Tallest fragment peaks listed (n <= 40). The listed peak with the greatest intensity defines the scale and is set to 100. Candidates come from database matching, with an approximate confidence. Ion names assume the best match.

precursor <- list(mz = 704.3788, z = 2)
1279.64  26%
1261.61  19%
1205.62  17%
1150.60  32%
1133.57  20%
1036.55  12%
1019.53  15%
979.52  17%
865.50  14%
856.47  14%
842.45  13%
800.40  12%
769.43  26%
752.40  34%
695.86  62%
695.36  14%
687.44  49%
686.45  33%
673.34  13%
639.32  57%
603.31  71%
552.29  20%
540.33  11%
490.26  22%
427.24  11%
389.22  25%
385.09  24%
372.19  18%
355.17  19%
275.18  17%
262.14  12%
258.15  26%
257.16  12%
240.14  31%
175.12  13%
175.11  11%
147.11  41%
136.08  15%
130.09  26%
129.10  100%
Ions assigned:
y1 +K 147.11
y2 +Q 275.18
y3 +N 389.22
y4 +Y 552.29
y5 +S 639.32
y6 +L 752.40
y7 +L 865.50
y9 +GN 1036.55
y10 +N 1150.60
y11 +E 1279.64
b2 +KE 258.15
b3 +N 372.19
b7 769.43
b8 +S 856.47
b9 +Y 1019.53
b10 +N 1133.57
y1-H2O 129.10
y1-NH3 130.09
y2-H2O 257.16
b2-H2O 240.14
b3-NH3 355.17
precursor-NH3^2+ 695.86
Y immonium 136.08
Best match: KENGNLLSYNQK
Certainty: 0.90
Molecular formula: C60H98N18O21
Calculated mass: 1406.7154 Da
Precursor error: +19.6 ppm
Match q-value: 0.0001
Source protein: Peptide ABC transporter substrate-binding protein (RAK27_15790, A0AAW9JWV7)
Position in protein: 372-383
Species: Carnobacterium maltaromaticum
Measured neutral mass: 1406.743 Da
Order not fixed by the main ion series: G4-N5

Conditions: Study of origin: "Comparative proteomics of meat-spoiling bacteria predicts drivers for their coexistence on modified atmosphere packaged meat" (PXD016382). The sample: material: bacterial cells; medium: meat simulation medium; time: exponential growth phase. Proteolysis: trypsin. How were the spectra acquired? On Q Exactive HF-X, using HCD.